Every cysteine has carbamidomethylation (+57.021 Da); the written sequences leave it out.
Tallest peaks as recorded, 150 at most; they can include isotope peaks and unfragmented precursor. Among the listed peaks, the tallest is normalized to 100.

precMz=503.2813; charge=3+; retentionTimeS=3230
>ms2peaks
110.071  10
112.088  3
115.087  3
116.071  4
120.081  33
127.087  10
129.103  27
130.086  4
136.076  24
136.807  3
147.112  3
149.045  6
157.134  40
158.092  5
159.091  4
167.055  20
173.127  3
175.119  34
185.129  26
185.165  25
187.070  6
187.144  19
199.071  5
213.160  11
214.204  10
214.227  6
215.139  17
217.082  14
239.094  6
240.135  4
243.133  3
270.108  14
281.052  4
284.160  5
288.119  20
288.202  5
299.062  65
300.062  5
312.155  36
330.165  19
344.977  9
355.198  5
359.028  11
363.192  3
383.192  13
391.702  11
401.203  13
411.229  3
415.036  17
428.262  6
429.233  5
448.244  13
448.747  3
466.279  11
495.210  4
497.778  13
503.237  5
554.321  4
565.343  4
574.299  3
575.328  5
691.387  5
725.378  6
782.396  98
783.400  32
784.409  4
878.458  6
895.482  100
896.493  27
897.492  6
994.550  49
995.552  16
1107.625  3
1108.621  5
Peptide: IADTLVIGCVYKR
Chance of being right: 0.99
Close rivals: none found
Chemical formula: C67H114N18O19S
Error: -0.5 ppm
Bond coverage: 9 of 12
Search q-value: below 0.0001
Neutral mass: 1506.822 Da
Order not shown by the fragments: I1-A2, D3-T4, Y11-K12
Identified fragments: 895.482 = y7, 782.396 = y6, 994.550 = y8, 157.134 = a2, 312.155 = internal-DTL-H2O, 175.119 = y1, 783.400 = y6 isotope, 896.493 = y7 isotope, 185.129 = b2, 185.165 = internal-LV-CO, 136.076 = immonium Y, 288.119 = internal-ADT, 187.144 = internal-TL-CO, 330.165 = internal-DTL, 215.139 = internal-TL, 995.552 = y8 isotope, 270.108 = internal-ADT-H2O, 217.082 = internal-DT, 448.244 = y7 2+, 401.203 = b4, 383.192 = b4-H2O, 497.778 = y8 2+, 466.279 = y3, 391.702 = y6 2+, 213.160 = internal-LV, 878.458 = y7-NH3, 897.492 = y7 2nd isotope, 187.070 = internal-AD, 725.378 = y5, 158.092 = y1-NH3, 429.233 = internal-DTLV, 199.071 = internal-DT-H2O, 565.343 = y4, 554.321 = y9 2+, 784.409 = y6 2nd isotope, 1107.625 = y9, 363.192 = y5 2+, 448.747 = y7 2+ isotope, 112.088 = immonium R-NH3

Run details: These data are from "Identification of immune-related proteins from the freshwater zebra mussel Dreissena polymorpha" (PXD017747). Taxon: Dreissena polymorpha. For digestion, trypsin was used. MS instrument: Q Exactive HF.